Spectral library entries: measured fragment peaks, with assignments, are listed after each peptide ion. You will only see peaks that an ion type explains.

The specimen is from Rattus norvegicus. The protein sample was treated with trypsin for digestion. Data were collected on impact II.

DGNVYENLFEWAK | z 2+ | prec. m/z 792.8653
173.05(13) b2
218.15(19) y2
228.13(9) NL internal
259.10(17) a3
269.09(12) b3-H2O
287.10(100) b3
293.11(18) YE internal
358.17(19) a4
386.17(16) b4
390.20(11) LFE internal
404.23(56) y3
407.16(20) YEN internal
515.26(11) y4-H2O
533.27(38) y4
680.34(33) y5
907.47(23) y7
1035.43(10) b9-NH3
1036.50(36) y8
1199.57(48) y9
Confidence in the match: very strong

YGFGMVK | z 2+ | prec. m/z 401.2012
193.09(6) a2
228.17(7) y2-H2O
246.18(31) y2
262.12(40) GFG internal
336.14(32) FGM internal
377.22(8) y3
434.24(54) y4
581.32(10) y5
638.33(100) y6
Confidence in the match: very strong

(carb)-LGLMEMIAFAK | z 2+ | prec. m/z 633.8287
214.12(100) b2
218.15(37) y2
261.09(34) ME internal
299.20(12) a3
327.20(89) b3
365.21(33) y3
392.13(24) MEM internal
436.25(50) y4
458.24(14) b4
549.34(15) y5
587.28(17) b5
680.38(37) y6
809.42(66) y7
940.46(100) y8
1110.55(44) y10
Confidence in the match: strong

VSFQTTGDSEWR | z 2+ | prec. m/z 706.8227
175.12(6) y1
361.20(16) y2
363.17(12) SFQ internal
464.21(9) SFQT internal
531.24(7) y9-H2O(2+)
545.27(7) b5-H2O
577.27(35) y4
605.26(5) y10-NH3(2+)
657.29(6) y11(2+)
749.32(25) y6
850.37(63) y7
951.42(100) y8
1062.44(19) y9-NH3
1079.48(32) y9
Confidence in the match: very strong